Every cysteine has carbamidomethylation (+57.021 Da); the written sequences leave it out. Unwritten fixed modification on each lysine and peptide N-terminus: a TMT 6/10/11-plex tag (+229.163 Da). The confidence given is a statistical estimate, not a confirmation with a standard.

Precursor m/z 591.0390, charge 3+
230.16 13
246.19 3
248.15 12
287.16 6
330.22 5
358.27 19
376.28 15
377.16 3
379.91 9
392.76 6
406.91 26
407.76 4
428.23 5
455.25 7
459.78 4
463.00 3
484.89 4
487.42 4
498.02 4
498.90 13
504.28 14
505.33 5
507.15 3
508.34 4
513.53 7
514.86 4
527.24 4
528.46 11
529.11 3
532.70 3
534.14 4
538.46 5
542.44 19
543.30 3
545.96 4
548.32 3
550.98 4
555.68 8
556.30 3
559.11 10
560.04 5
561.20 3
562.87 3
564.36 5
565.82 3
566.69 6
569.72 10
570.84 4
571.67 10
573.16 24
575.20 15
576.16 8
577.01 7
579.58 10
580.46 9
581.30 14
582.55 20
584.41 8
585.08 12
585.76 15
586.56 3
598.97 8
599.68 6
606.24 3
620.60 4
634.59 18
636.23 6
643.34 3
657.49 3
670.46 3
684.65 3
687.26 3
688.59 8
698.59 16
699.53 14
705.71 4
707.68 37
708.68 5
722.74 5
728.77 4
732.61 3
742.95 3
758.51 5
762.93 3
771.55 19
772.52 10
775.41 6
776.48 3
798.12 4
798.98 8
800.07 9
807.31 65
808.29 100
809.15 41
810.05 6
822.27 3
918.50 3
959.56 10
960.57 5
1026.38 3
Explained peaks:
376.28	y1
504.28	y2
775.41	y5
959.56	y7
707.68	y9²⁺
742.95	y10²⁺
287.16	b1
358.27	b2
406.91	b4²⁺
498.90	b6²⁺
542.44	b7²⁺
598.97	b8²⁺
634.59	b9²⁺
670.46	y4-H2O
330.22	a2
698.59	b10²⁺ or y9-H2O²⁺
585.08	prec-H2O³⁺
377.16	y1 iso1
505.33	y2 iso1
776.48	y5 iso1
960.57	y7 iso1
Proposed sequence: GAPKPSSLAQK (confidence 0.99)
Calculated monoisotopic mass: 1770.0972 Da; Protein's organism: Homo sapiens; Precursor neutral mass: 1770.095 Da; Residues whose order the peaks leave open: P3-K4, P5-S6

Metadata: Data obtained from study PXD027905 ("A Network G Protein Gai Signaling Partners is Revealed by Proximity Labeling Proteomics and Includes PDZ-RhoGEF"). This sample is of Homo sapiens origin. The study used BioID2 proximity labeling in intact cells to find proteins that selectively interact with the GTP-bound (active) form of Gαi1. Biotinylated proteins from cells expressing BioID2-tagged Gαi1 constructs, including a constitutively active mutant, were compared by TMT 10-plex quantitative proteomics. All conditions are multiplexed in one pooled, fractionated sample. The protease used was trypsin. Fragmentation by CID; spectra measured on Orbitrap Fusion. Expect fragment mass errors of up to 0.5 m/z.